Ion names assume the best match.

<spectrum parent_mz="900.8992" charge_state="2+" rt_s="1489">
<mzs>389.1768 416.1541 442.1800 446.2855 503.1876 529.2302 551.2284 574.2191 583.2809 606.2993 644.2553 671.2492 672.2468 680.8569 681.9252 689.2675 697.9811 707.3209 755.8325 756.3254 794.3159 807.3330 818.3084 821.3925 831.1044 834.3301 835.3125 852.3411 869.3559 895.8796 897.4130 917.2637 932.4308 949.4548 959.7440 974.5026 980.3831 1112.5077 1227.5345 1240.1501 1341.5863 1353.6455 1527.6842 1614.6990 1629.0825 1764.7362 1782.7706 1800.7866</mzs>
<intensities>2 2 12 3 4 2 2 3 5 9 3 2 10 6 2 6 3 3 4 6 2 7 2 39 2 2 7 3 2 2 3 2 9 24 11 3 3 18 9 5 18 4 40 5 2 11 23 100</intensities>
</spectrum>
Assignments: 606.30 [y4], 821.39 [y7], 949.45 [y8], 1112.51 [y9], 1227.53 [y10], 1341.59 [y11], 1527.68 [y12], 1614.70 [y13], 689.27 [b5], 852.34 [b6], 980.38 [b7], 932.43 [y8-NH3], 755.83 [y12-NH3(2+)], 442.18 [b3-H2O], 671.25 [b5-H2O], 672.25 [b5-NH3], 834.33 [b6-H2O], 835.31 [b6-NH3], 1800.79 [parent], 416.15 [int WND], 503.19 [int SWND]
Possible sequences:
* WSWNDYQGGTC[+57.0215]WLK, near certain
PTMs: carbamidomethylation on C11 | Molecular formula: C83H109N21O23S | Calculated monoisotopic mass: 1799.7726 Da | Error: +6.2 ppm | Source protein: Apple domain-containing protein (P43SY_006178, A0AAD5M8I2) | Protein positions: 76-89

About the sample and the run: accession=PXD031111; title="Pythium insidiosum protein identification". The sample was sourced from Pythium sp. PV So7. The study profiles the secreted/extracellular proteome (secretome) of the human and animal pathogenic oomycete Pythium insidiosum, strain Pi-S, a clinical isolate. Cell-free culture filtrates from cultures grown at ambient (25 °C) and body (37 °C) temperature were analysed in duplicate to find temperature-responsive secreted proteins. Recorded for this sample: strain: Pi-S; material: cell-free culture filtrate; medium: Sabouraud dextrose broth; time: 7 days; treatment: 25 °C (ambient temperature). The protein sample was treated with trypsin for digestion. Acquisition was done on Bruker Daltonics micrOTOF series.